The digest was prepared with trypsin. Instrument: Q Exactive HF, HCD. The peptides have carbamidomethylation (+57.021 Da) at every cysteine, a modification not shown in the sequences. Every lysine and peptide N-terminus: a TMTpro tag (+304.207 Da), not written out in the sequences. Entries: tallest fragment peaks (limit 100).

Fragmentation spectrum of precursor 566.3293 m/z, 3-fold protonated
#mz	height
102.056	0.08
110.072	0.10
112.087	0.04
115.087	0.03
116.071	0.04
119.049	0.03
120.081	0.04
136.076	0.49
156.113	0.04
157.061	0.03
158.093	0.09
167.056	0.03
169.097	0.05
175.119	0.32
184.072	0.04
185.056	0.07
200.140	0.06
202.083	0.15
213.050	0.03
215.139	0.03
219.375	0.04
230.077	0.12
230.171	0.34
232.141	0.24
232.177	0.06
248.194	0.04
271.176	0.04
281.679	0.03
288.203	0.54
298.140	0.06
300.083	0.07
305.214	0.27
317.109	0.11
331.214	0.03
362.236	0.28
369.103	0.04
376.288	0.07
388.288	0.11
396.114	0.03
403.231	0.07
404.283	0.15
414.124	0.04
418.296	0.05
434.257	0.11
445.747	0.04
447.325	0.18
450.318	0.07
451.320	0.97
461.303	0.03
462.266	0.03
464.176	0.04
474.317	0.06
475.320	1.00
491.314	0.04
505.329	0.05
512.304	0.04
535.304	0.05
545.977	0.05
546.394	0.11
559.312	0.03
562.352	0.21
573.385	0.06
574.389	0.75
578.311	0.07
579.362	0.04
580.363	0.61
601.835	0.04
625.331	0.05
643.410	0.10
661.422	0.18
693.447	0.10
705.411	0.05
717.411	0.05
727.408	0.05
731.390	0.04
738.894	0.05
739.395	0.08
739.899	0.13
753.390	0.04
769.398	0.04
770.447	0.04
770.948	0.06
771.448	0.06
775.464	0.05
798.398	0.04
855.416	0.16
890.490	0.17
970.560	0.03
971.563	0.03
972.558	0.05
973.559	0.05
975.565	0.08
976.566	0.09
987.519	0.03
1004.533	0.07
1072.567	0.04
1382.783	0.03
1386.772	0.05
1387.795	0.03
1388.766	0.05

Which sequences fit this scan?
{"GLVSNDNLEK": "very strong"}

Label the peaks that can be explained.
102.056 [Imm-E], 184.072 [internal SN-H2O], 202.083 [internal SN], 230.077 [internal ND], 281.679 [y2-H2O^2+], 305.214 [whole tag], 317.109 [internal SND], 362.236 [b1], 447.325 [a2], 451.320 [y1], 475.320 [b2], 546.394 [a3], 562.352 [y2-H2O], 574.389 [b3], 580.363 [y2], 643.410 [b4-H2O], 661.422 [b4], 693.447 [y3], 775.464 [b5], 890.490 [b6], 1004.533 [b7]

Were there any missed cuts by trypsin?
No missed cleavages.

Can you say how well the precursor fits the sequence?
theoretical_mz=566.3290; error=+0.5 ppm.